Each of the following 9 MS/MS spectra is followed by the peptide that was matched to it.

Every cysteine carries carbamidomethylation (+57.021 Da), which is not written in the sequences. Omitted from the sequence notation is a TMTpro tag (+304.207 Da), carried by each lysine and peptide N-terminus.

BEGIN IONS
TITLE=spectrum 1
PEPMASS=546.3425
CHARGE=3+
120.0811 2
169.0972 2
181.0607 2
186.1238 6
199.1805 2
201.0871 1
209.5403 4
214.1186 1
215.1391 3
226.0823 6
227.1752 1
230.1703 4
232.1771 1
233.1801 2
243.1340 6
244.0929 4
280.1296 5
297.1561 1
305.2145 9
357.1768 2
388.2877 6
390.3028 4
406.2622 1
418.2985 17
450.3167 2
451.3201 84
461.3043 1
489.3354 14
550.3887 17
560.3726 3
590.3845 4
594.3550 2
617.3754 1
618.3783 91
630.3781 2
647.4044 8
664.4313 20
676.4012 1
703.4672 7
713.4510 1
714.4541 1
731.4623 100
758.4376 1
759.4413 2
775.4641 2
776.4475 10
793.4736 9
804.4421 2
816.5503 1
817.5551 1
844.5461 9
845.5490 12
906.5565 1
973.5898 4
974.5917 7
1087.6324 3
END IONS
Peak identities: 451.32 [y1]; 550.39 [y2]; 664.43 [y3]; 793.47 [y4]; 906.56 [y5]; 418.30 [b1]; 489.34 [b2]; 618.38 [b3]; 731.46 [b4]; 844.55 [b5]; 973.59 [b6]; 1087.63 [b7]; 647.40 [y3-NH3]; 775.46 [y4-H2O]; 776.45 [y4-NH3]; 713.45 [b4-H2O]; 390.30 [a1]; 590.38 [a3]; 703.47 [a4]; 816.55 [a5]; 186.12 [internal-NV-CO]; 199.18 [internal-LL-CO]; 201.09 [internal-AE]; 214.12 [internal-NV]; 215.14 [internal-EL-CO]; 226.08 [internal-EN-H2O]; 227.18 [internal-LL]; 243.13 [internal-EL]; 244.09 [internal-EN]; 357.18 [internal-LEN]; 305.21 [cleaved tag]
Possible sequences:
#1 IAELLENVK | 99%
Modified residues: only the fixed ones
Precursor error: +0.0 ppm
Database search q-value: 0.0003
Organism: Python bivittatus
Neutral mass: 1636.006 Da
Order not shown by the fragments: none

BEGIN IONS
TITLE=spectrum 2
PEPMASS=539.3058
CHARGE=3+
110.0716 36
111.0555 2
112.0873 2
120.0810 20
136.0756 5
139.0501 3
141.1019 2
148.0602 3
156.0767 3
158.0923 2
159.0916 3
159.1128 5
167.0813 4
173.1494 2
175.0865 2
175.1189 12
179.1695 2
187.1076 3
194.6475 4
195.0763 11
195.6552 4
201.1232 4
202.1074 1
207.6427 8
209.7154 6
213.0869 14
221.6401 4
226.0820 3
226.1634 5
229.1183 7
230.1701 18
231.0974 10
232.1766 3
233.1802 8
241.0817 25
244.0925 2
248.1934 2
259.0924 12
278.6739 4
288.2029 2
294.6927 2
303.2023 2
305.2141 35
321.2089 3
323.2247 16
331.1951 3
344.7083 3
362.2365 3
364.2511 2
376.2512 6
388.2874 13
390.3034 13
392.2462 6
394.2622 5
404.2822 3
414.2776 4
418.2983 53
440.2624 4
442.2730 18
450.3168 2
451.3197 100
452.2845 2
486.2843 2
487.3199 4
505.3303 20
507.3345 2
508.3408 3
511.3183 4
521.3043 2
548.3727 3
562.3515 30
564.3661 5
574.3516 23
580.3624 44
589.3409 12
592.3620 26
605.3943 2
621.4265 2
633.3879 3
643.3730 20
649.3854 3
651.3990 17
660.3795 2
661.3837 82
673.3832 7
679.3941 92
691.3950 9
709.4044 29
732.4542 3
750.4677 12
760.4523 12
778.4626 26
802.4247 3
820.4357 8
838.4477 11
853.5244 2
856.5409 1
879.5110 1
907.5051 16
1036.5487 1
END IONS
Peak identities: 451.32 [y1]; 226.16 [y1++]; 580.36 [y2]; 709.40 [y3]; 838.45 [y4]; 418.30 [b1]; 505.33 [b2]; 592.36 [b3]; 679.39 [b4]; 778.46 [b5]; 907.51 [b6]; 1036.55 [b7]; 562.35 [y2-H2O]; 691.40 [y3-H2O]; 820.44 [y4-H2O]; 487.32 [b2-H2O]; 574.35 [b3-H2O]; 661.38 [b4-H2O]; 760.45 [b5-H2O]; 390.30 [a1]; 564.37 [a3]; 651.40 [a4]; 750.47 [a5]; 879.51 [a6]; 159.11 [internal-SV-CO]; 187.11 [internal-SV]; 201.12 [internal-VE-CO]; 229.12 [internal-VE]; 231.10 [internal-EE-CO]; 241.08 [internal-EE-H2O]; 259.09 [internal-EE]; 305.21 [cleaved tag]
Possible sequences:
#1 ISSSVEEEK | 99%
Modified residues: only the fixed ones
Precursor error: -0.4 ppm
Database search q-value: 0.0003
Organism: Python bivittatus
Neutral mass: 1614.896 Da
Order not shown by the fragments: none

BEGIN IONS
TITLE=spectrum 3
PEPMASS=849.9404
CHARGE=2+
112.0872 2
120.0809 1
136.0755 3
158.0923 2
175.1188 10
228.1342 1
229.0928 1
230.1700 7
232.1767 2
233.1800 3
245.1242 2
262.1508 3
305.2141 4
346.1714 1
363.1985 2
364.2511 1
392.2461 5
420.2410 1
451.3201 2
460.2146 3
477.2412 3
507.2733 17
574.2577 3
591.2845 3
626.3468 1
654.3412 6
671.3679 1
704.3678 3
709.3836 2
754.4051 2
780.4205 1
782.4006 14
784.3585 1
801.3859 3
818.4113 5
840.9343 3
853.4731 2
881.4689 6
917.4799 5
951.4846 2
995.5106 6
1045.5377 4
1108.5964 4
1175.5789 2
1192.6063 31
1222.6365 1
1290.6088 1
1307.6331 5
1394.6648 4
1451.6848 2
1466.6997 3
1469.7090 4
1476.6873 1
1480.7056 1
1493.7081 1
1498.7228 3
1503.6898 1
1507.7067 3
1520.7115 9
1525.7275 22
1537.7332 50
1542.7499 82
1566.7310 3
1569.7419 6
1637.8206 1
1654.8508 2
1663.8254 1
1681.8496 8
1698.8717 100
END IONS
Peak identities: 175.12 [y1]; 262.15 [y2]; 363.20 [y3]; 477.24 [y4]; 591.28 [y5]; 704.37 [y6]; 818.41 [y7]; 917.48 [y8]; 1045.54 [y9]; 1192.61 [y10]; 1307.63 [y11]; 392.25 [b1]; 507.27 [b2]; 654.34 [b3]; 782.40 [b4]; 881.47 [b5]; 995.51 [b6]; 1108.60 [b7]; 1222.64 [b8]; 158.09 [y1-NH3]; 245.12 [y2-NH3]; 346.17 [y3-NH3]; 460.21 [y4-NH3]; 574.26 [y5-NH3]; 801.39 [y7-NH3]; 1175.58 [y10-NH3]; 1290.61 [y11-NH3]; 364.25 [a1]; 626.35 [a3]; 754.41 [a4]; 853.47 [a5]; 840.93 [precursor-H2O++]; 1698.87 [precursor]; 112.09 [imm(R-NH3)]; 120.08 [imm(F)]; 305.21 [cleaved tag]
Possible sequences:
#1 SDFQVNLNNTSR | 99%
Modified residues: only the fixed ones
Precursor error: +0.3 ppm
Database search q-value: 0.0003
Organism: Python bivittatus
Neutral mass: 1697.866 Da
Order not shown by the fragments: none

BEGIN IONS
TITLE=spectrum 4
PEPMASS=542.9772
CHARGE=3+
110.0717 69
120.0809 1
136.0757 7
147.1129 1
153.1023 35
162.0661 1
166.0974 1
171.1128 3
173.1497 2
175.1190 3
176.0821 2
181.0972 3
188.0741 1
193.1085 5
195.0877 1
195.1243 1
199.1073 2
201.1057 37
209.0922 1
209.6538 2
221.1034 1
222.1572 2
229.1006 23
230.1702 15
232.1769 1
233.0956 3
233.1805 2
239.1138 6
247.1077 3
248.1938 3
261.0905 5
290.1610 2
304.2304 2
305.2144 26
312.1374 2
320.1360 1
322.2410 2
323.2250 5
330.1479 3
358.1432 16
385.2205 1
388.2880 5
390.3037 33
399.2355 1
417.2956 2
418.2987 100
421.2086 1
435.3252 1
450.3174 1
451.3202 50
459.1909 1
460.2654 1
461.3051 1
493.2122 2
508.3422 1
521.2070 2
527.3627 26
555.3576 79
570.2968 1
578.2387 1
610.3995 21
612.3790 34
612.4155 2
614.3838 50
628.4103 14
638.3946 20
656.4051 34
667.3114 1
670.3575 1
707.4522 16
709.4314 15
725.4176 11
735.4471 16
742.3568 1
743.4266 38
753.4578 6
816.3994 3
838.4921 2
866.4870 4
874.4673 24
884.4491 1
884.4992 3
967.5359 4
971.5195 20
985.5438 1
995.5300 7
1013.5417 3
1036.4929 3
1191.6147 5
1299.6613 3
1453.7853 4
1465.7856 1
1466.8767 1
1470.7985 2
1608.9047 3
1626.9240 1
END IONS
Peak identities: 451.32 [y1]; 614.38 [y2]; 743.43 [y3]; 874.47 [y4]; 971.52 [y5]; 418.30 [b1]; 555.36 [b2]; 656.41 [b3]; 753.46 [b4]; 884.50 [b5]; 1013.54 [b6]; 725.42 [y3-H2O]; 1191.61 [y7-H2O]; 638.39 [b3-H2O]; 735.45 [b4-H2O]; 866.49 [b5-H2O]; 995.53 [b6-H2O]; 390.30 [a1]; 527.36 [a2]; 628.41 [a3]; 985.54 [a6]; 1626.92 [precursor]; 171.11 [internal-TP-CO]; 181.10 [internal-TP-H2O]; 199.11 [internal-TP]; 201.11 [internal-PM-CO]; 221.10 [internal-HT-H2O]; 229.10 [internal-PM]; 233.10 [internal-ME-CO]; 239.11 [internal-HT]; 261.09 [internal-ME]; 312.14 [internal-TPM-H2O]; 330.15 [internal-TPM]; 358.14 [internal-PME]; 459.19 [internal-TPME]; 521.21 [internal-PMEY]; 110.07 [imm(H)]; 136.08 [imm(Y)]; 305.21 [cleaved tag]
Possible sequences:
#1 IHTPMEYK | 99%
Modified residues: only the fixed ones
Precursor error: +0.1 ppm
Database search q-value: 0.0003
Organism: Python bivittatus
Neutral mass: 1625.910 Da
Order not shown by the fragments: none

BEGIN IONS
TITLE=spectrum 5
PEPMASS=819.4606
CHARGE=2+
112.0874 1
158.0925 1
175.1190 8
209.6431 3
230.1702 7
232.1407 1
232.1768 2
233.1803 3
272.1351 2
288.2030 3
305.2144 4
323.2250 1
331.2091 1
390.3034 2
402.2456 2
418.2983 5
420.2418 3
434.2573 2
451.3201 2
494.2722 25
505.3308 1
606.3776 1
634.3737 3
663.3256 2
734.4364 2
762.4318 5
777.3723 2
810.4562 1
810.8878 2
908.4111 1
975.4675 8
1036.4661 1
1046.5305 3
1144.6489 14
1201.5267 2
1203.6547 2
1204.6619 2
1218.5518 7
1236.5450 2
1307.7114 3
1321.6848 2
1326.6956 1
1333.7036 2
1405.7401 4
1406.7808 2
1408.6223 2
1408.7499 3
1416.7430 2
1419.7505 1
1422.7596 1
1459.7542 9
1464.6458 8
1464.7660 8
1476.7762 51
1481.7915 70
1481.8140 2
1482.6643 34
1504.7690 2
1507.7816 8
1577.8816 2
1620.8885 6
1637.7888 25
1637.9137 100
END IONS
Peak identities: 175.12 [y1]; 232.14 [y2]; 331.21 [y3]; 494.27 [y4]; 1204.66 [y7]; 434.26 [b1]; 1144.65 [b4]; 1307.71 [b5]; 1406.78 [b6]; 158.09 [y1-NH3]; 810.46 [precursor-H2O++]; 1637.91 [precursor]; 112.09 [imm(R-NH3)]; 305.21 [cleaved tag]
Possible sequences:
#1 EKYDYVGR | 90%
Modified residues: only the fixed ones
Precursor error: -0.2 ppm
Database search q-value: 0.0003
Organism: Python bivittatus
Neutral mass: 1636.907 Da
Order not shown by the fragments: K2-D4

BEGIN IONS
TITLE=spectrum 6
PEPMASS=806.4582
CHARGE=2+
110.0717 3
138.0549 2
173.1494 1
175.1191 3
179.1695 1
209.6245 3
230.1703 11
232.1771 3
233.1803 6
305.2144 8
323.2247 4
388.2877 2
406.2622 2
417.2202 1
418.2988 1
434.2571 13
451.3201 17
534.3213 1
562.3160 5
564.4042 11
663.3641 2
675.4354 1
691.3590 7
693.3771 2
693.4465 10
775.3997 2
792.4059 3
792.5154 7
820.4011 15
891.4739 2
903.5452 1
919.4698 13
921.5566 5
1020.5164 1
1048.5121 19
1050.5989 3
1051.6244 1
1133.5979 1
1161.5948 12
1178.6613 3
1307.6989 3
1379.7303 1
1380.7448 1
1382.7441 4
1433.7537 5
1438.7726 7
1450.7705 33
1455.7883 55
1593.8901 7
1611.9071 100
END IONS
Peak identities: 451.32 [y1]; 564.40 [y2]; 693.45 [y3]; 792.52 [y4]; 921.56 [y5]; 1050.60 [y6]; 1178.66 [y7]; 434.26 [b1]; 562.32 [b2]; 691.36 [b3]; 820.40 [b4]; 919.47 [b5]; 1048.51 [b6]; 1161.59 [b7]; 675.44 [y3-H2O]; 903.55 [y5-H2O]; 406.26 [a1]; 534.32 [a2]; 663.36 [a3]; 792.41 [a4]; 891.47 [a5]; 1020.52 [a6]; 1133.60 [a7]; 1611.91 [precursor]; 305.21 [cleaved tag]
Possible sequences:
#1 EQEEVELK | 99%
Modified residues: only the fixed ones
Precursor error: +0.4 ppm
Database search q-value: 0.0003
Organism: Python bivittatus
Neutral mass: 1610.902 Da
Order not shown by the fragments: none

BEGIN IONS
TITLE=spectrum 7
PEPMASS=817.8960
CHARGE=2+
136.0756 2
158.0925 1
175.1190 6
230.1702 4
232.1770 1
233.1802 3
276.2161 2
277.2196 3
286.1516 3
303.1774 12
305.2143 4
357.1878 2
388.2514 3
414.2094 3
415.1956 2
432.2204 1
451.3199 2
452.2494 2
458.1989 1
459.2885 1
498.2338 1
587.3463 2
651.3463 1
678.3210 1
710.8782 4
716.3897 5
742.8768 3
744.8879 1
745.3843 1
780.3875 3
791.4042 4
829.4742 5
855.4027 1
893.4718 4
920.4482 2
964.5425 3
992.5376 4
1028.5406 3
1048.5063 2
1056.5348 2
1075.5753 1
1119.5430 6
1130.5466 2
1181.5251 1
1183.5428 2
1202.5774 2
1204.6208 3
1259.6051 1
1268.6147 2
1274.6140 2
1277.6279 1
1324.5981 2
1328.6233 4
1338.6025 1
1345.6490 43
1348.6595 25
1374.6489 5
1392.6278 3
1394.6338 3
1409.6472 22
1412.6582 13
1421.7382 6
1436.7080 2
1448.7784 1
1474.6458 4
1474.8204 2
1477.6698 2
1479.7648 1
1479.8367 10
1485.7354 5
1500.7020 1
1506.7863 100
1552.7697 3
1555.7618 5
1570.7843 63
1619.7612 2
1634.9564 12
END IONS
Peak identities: 175.12 [y1]; 303.18 [y2]; 432.22 [y3]; 855.40 [y6]; 1183.54 [y9]; 452.25 [b1]; 651.35 [b3]; 780.39 [b4]; 893.47 [b5]; 1056.53 [b6]; 158.09 [y1-NH3]; 286.15 [y2-NH3]; 414.21 [y3-H2O]; 415.20 [y3-NH3]; 678.32 [y5-CH4SO]; 791.40 [y6-CH4SO]; 920.45 [y7-CH4SO]; 1048.51 [y8-CH4SO]; 1119.54 [y9-CH4SO]; 459.29 [b2-CH4SO]; 587.35 [b3-CH4SO]; 716.39 [b4-CH4SO]; 829.47 [b5-CH4SO]; 992.54 [b6-CH4SO]; 1268.61 [b8-CH4SO]; 1028.54 [a6]; 136.08 [imm(Y)]; 305.21 [cleaved tag]
Possible sequences:
#1 M[Oxidation]AQELYM[Oxidation]EQR | 90%
Modified residues: oxidation on M1 and oxidation on M7
Precursor error: +0.6 ppm
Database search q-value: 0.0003
Organism: Python bivittatus
Neutral mass: 1633.777 Da
Order not shown by the fragments: A2-Q3

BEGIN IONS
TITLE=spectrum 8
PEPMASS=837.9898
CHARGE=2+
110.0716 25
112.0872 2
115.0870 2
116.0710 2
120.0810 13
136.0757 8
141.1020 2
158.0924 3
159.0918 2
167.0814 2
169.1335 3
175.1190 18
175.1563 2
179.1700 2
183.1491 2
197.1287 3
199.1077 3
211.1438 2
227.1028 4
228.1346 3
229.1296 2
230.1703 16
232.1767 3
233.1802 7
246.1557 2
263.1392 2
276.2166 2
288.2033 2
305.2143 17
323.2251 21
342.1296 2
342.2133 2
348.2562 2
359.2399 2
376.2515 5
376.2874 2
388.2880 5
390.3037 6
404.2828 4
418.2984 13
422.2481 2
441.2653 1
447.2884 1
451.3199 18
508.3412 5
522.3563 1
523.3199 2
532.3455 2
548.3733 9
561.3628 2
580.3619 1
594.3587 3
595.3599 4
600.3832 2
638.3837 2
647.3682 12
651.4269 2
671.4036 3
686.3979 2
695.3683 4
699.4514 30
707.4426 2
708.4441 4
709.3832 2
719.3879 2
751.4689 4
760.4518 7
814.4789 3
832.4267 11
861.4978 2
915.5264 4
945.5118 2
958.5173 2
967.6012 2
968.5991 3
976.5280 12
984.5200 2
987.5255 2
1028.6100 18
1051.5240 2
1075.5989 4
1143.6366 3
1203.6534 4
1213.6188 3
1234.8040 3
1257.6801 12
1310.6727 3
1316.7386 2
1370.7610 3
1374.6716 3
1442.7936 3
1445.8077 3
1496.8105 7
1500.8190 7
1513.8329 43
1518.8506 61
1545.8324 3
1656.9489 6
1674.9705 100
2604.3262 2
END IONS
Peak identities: 175.12 [y1]; 246.16 [y2]; 359.24 [y3]; 600.38 [y5]; 699.45 [y6]; 814.48 [y7]; 915.53 [y8]; 1028.61 [y9]; 1143.64 [y10]; 1257.68 [y11]; 418.30 [b1]; 532.35 [b2]; 647.37 [b3]; 760.45 [b4]; 861.50 [b5]; 976.53 [b6]; 1075.60 [b7]; 1203.65 [b8]; 1316.74 [b9]; 158.09 [y1-NH3]; 229.13 [y2-NH3]; 342.21 [y3-NH3]; 958.52 [b6-H2O]; 390.30 [a1]; 1674.97 [precursor]; 112.09 [imm(R-NH3)]; 305.21 [cleaved tag]
Possible sequences:
#1 LNDLTDVQILAR | 99%
Modified residues: only the fixed ones
Precursor error: +0.8 ppm
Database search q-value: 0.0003
Organism: Python bivittatus
Neutral mass: 1673.965 Da
Order not shown by the fragments: none

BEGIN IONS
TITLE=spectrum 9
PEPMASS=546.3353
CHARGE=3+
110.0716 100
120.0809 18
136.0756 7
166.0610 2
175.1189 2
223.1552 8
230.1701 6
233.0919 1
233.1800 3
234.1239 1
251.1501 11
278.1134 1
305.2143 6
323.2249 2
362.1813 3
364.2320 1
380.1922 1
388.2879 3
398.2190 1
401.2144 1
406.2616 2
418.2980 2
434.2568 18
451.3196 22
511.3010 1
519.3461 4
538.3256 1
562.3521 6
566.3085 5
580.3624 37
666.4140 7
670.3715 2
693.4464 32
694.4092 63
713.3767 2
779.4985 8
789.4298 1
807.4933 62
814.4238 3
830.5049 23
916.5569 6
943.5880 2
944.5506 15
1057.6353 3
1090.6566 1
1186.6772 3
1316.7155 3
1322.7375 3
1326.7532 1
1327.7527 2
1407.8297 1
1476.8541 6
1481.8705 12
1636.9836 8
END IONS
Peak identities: 451.32 [y1]; 580.36 [y2]; 693.45 [y3]; 830.50 [y4]; 943.59 [y5]; 1090.66 [y6]; 434.26 [b1]; 694.41 [b3]; 807.49 [b4]; 944.55 [b5]; 1057.64 [b6]; 1186.68 [b7]; 562.35 [y2-H2O]; 406.26 [a1]; 519.35 [a2]; 666.41 [a3]; 779.50 [a4]; 916.56 [a5]; 1636.98 [precursor]; 223.16 [internal-LH-CO]; 251.15 [internal-LH]; 362.18 [internal-HLE-H2O]; 364.23 [internal-LHL]; 380.19 [internal-HLE]; 398.22 [internal-FLH]; 511.30 [internal-IFLH]; 110.07 [imm(H)]; 120.08 [imm(F)]; 305.21 [cleaved tag]
Possible sequences:
#1 EIFLHLEK | 99%
Modified residues: only the fixed ones
Precursor error: -0.3 ppm
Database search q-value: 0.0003
Organism: Python bivittatus
Neutral mass: 1635.984 Da
Order not shown by the fragments: none

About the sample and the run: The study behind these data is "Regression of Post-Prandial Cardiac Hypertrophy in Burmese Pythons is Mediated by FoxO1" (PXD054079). Sample from Python bivittatus. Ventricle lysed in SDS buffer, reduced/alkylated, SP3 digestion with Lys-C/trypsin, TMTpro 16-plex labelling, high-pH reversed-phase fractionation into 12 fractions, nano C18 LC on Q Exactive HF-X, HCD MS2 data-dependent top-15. The protease here was trypsin. The mass spectrometer used for acquisition was Q Exactive HF-X. These are deconvoluted peaks, so an ion of higher charge, the precursor included, can appear at its 1+ m/z.